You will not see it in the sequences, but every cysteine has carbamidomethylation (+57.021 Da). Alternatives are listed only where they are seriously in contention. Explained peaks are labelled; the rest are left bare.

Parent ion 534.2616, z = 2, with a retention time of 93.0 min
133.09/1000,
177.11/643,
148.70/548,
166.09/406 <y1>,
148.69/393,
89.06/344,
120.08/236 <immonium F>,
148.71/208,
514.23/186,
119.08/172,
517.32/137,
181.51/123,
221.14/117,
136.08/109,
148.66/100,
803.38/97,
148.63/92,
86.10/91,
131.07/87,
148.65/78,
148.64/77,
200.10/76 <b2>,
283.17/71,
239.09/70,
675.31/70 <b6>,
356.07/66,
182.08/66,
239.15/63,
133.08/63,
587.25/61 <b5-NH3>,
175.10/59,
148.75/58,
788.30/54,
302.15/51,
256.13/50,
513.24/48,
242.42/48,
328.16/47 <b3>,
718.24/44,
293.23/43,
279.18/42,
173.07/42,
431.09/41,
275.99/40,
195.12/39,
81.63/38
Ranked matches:
1. AQQEFAAGVF (80%)

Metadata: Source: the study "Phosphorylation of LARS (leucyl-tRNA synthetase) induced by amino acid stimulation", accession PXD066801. The sample was sourced from Homo sapiens. The sample: strain: HEK293T; material: cells; genotype: overexpression of FLAG-tagged LARS; extract: anti-FLAG affinity purification, in-gel digest of LARS band. Peptides were produced with trypsin as the protease. Instrument | Orbitrap Eclipse.